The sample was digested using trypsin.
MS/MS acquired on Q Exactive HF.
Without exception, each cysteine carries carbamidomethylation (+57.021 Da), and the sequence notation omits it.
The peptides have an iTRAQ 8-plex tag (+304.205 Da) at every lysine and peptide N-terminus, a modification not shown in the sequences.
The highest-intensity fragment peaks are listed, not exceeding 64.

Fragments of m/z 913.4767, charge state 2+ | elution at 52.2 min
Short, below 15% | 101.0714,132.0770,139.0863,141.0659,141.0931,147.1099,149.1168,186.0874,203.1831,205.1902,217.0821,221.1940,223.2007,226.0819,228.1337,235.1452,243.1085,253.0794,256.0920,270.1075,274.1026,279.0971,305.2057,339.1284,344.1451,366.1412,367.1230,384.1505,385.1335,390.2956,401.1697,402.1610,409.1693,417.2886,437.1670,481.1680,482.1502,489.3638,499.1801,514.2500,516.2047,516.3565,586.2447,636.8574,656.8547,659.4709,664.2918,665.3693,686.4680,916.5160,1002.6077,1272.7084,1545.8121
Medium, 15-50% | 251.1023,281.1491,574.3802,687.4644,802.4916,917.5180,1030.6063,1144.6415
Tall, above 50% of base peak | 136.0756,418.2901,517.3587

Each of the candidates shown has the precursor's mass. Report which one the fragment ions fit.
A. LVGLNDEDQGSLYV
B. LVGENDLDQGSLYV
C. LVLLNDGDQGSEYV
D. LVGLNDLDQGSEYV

LVGLNDLDQGSEYV, labeled D.

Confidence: 95%
Fragment annotation: 101.0714 [imm. Q], 136.0756 [imm. Y], 186.0874 [internal-QG], 217.0821 [internal-SE], 228.1337 [internal-LN], 256.0920 [internal-GSE-H2O], 274.1026 [internal-GSE], 281.1491 [y2], 344.1451 [internal-DLD], 390.2956 [a1], 402.1610 [internal-QGSE], 418.2901 [b1], 489.3638 [a2], 517.3587 [b2], 574.3802 [b3], 659.4709 [a4], 664.2918 [y6-H2O], 687.4644 [b4], 916.5160 [b6], 1144.6415 [b8], 1272.7084 [b9], 1545.8121 [b12]